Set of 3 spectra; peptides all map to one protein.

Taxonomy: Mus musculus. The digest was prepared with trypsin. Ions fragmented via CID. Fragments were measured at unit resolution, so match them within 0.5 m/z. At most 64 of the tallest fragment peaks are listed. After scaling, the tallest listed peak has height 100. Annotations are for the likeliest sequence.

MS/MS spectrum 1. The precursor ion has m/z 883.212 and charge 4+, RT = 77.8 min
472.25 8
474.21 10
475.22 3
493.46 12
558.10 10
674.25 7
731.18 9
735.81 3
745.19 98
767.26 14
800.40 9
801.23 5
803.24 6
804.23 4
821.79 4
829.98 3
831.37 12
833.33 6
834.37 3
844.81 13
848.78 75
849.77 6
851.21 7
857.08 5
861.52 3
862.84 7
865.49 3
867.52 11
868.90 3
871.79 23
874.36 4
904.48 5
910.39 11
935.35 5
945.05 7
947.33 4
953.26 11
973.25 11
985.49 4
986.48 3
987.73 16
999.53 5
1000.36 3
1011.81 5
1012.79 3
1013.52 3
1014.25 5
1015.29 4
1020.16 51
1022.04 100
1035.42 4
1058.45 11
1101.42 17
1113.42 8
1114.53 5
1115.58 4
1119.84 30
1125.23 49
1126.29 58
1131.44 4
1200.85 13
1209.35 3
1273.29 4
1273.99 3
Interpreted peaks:
ion	m/z
y4	472.25
y7 +GK(tmt)V	985.49
y7++	493.46
y8++ +E	558.10
y12++	767.26
y13++ +E	831.37
y16++ +GPE	973.25
y20+++	867.52
y22+++ +EQ	953.26
b2 +(tmt)-ED	474.21
b4 +AE	674.25
b5 +E	803.24
b8 +QTV	1131.44
b9++ +K(tmt)	745.19
b14++	999.53
b19++	1273.29
b2 M+1	475.22
Interpretation: (tmt)-EDAEEQTVK(tmt)PGPEEAMSEEGK(tmt)VPLSR (prob. 99%)

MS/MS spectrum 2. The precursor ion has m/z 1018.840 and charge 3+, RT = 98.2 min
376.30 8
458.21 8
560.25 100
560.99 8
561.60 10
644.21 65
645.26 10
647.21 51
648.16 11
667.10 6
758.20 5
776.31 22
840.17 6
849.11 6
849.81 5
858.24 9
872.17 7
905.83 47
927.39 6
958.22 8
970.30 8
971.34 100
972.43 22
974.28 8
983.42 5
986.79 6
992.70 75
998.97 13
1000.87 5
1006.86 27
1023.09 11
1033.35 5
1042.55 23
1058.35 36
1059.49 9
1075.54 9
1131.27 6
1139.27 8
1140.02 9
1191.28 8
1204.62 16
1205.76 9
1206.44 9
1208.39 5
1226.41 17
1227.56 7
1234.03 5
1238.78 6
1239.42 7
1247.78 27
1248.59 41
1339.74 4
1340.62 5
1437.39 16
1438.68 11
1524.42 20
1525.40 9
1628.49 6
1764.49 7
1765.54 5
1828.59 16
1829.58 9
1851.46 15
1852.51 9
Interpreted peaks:
ion	m/z
y1 +K(tmt)	376.30
y3 +PS	560.25
y4 +S	647.21
y5 +E	776.31
y9	1226.41
y16++	998.97
y17++ +S	1042.55
y20++ +PMV	1206.44
b2 +(tmt)-DL	458.21
b3 +W	644.21
b5 +PM	872.17
b6 +V	971.34
b7 +S	1058.35
b12	1628.49
b13++ +S	858.24
b15++ +LS	958.22
b17++ +FS	1075.54
b18++ +E	1140.02
b19++ +E	1204.62
b20++ +S	1247.78
y5-H2O	758.20
y7-H2O	974.28
y9-H2O	1208.39
y17-H2O++	1033.35
b14-H2O++	905.83
b16-H2O++	1023.09
b3 M+1	645.26
y4 M+1	648.16
b6 M+1	972.43
b7 M+1	1059.49
y9 M+1	1227.56
Interpretation: (tmt)-DLWPMVSPEDTQSLSFSEESPSK(tmt) (prob. 99%)

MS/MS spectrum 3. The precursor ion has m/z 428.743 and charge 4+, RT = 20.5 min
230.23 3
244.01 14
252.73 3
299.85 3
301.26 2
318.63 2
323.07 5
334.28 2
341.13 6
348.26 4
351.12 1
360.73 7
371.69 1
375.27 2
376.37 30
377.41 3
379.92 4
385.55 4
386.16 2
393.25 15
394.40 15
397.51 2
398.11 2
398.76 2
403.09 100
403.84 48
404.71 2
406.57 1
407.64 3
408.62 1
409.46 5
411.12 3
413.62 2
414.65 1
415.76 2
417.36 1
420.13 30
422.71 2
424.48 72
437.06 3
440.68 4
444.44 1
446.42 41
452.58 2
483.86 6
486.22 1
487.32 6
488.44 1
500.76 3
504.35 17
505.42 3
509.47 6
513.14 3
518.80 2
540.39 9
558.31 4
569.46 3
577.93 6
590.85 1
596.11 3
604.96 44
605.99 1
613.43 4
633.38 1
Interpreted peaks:
ion	m/z
y1 +K(tmt)	376.37
y2 +Q	504.35
b3 +(tmt)-AQE	558.31
b8++	604.96
b9+++ +Q	446.42
b7++ or b3-H2O	540.39
p-H2O++++	424.48
y1 M+1	377.41
y2 M+1	505.42
Interpretation: (tmt)-AQEHRDLEQK(tmt) (prob. 99%)

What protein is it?
Microtubule-associated protein 1A (Map1a, Q9QYR6).